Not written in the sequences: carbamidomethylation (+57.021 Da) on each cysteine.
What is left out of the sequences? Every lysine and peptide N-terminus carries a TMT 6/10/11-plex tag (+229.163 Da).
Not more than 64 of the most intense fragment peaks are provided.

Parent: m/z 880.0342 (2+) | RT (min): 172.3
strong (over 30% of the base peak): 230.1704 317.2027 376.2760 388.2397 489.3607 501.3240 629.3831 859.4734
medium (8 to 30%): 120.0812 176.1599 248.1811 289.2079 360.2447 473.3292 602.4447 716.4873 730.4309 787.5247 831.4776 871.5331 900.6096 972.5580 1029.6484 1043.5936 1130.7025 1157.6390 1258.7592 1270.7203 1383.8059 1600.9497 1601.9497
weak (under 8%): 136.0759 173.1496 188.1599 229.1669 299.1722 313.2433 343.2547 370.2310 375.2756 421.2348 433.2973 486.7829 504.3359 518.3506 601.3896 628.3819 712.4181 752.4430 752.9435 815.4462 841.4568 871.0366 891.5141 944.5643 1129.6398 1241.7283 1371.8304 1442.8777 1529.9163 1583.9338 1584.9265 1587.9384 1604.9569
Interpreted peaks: 230.1704 [tag ion]; 289.2079 [a1]; 299.1722 [int IAN]; 317.2027 [b1]; 360.2447 [a2]; 370.2310 [b2-H2O]; 376.2760 [y1]; 388.2397 [b2]; 473.3292 [a3]; 489.3607 [y2]; 501.3240 [b3]; 601.3896 [a4]; 602.4447 [y3]; 629.3831 [b4]; 712.4181 [b5-H2O]; 716.4873 [y4]; 730.4309 [b5]; 787.5247 [y5]; 831.4776 [a6]; 841.4568 [b6-H2O]; 859.4734 [b6]; 871.0366 [parent-H2O 2+]; 871.5331 [parent-NH3 2+]; 900.6096 [y6]; 944.5643 [a7]; 972.5580 [b7]; 1029.6484 [y7]; 1043.5936 [b8]; 1129.6398 [a9]; 1130.7025 [y8]; 1157.6390 [b9]; 1241.7283 [y9-NH3]; 1258.7592 [y9]; 1270.7203 [b10]; 1371.8304 [y10]; 1383.8059 [b11]; 1442.8777 [y11]
Rank 1: SALQTEIANLLK
Chance of being right: 0.90
Mods: only the fixed ones
Molecular formula: C73[13C]8H141N17[15N]2O23
Monoisotopic mass: 1758.0657 Da
Precursor mass error: -6.7 ppm
Matched intensity: 84%
Bonds covered: 11 of 11
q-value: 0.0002
Protein match: Protein c-Fos (FOS, P01100)
Residues: 177-188
Protein's organism: Homo sapiens
Neutral mass: 1758.054 Da
Order not shown by the fragments: none

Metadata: Sample from Homo sapiens. The enzyme used for digestion was trypsin. Mass spectrometer: Q Exactive. Fragmentation method: HCD.